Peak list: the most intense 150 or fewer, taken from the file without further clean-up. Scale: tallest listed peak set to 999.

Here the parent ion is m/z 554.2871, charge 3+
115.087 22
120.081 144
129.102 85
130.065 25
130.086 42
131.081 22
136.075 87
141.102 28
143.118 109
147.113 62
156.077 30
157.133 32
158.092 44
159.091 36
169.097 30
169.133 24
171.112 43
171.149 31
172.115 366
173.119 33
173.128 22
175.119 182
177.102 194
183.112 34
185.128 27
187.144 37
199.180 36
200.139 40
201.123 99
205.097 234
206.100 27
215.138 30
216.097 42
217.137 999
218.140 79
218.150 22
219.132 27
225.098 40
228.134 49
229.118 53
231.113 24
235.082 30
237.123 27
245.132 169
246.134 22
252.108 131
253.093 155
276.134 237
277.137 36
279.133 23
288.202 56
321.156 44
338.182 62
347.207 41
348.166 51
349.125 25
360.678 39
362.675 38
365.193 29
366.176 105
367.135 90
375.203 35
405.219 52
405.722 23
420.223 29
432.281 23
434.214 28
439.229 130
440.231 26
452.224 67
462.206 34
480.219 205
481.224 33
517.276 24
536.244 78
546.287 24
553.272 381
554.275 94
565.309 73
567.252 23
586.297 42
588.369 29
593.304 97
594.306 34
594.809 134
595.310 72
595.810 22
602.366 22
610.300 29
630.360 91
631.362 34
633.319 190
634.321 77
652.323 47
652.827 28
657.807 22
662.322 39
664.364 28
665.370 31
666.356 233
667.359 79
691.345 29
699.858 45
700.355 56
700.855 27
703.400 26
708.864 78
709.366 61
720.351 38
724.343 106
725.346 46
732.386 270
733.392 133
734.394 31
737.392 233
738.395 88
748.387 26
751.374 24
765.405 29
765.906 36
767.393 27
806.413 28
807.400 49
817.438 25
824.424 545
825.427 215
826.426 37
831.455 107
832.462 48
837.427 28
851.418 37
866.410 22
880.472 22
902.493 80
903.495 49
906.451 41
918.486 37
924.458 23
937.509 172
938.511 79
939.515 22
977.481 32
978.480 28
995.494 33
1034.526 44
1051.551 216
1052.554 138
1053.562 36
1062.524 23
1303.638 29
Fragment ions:
217.137	a2
824.424	y7
666.356	y5
737.392	y6
1051.551	y9
825.427	y7 13C
480.219	int(IN(deam)HN)
175.119	y1
937.509	y8
245.132	b2
253.093	int(N(deam)H)
1052.554	y9 13C
594.809	y10^2
252.108	int(HN)
439.229	y3
724.343	b6
366.176	int(IN(deam)H)
201.123	int(IS)
367.135	int(N(deam)HN)
738.395	y6 13C
136.075	immonium Y
938.511	y8 13C
667.359	y5 13C
218.140	a2 13C
536.244	y4-NH3
708.864	y12^2
595.310	y10^2 13C
452.224	int(HNIS)
338.182	y2
709.366	y12^2 13C
700.355	y12-NH3^2
229.118	int(IN(deam))
807.400	y7-NH3
228.134	int(NI)
652.323	y11^2
725.346	b6 13C
699.858	y12-H2O^2
321.156	y2-NH3
1034.526	y9-NH3
158.092	y1-NH3
586.297	y10-NH3^2
216.097	int(NT)
906.451	b8-H2O
200.139	int(NI-CO)
225.098	int(N(deam)H-CO)
362.675	b6^2
826.426	y7 13C2
1053.562	y9 13C2
765.906	y13^2 13C
183.112	int(IS-H2O)
995.494	b9
481.224	int(IN(deam)HN) 13C
157.133	int(AL-CO)
977.481	b9-H2O
610.300	b5
1303.638	y11
765.405	y13^2
365.193	int(HNI)
837.427	b7
652.827	y11^2 13C
806.413	y7-H2O
978.480	b9-H2O 13C
700.855	y12-NH3^2 13C
185.128	int(AL)
440.231	y3 13C
517.276	y9-H2O^2
924.458	b8
246.134	b2 13C
939.515	y8 13C2
173.128	int(IS-CO)
595.810	y10^2 13C2
Candidate peptides:
* MIIN(deam)HNISALNTYR [near certain]
Modifications: deamidation on N4
Chemical formula: C72H117N21O22S
Mass error: -0.5 ppm
Explained intensity: 57%
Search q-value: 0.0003
Neutral mass: 1659.839 Da
Residues the ladder does not order: L10-N11

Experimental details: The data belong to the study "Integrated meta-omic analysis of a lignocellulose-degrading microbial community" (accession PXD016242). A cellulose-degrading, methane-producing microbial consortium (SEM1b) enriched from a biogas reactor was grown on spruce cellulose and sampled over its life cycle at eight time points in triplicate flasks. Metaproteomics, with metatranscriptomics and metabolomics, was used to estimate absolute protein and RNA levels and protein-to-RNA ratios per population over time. The sample: organism: SEM1b microbial consortium (Ruminiclostridium thermocellum, Coprothermobacter proteolyticus, Methanothermobacter thermautotrophicus and others); material: cells from culture; medium: spruce cellulose medium; time: 18 h. Digestion of the proteins employed trypsin. Which instrument and fragmentation? Q Exactive and HCD.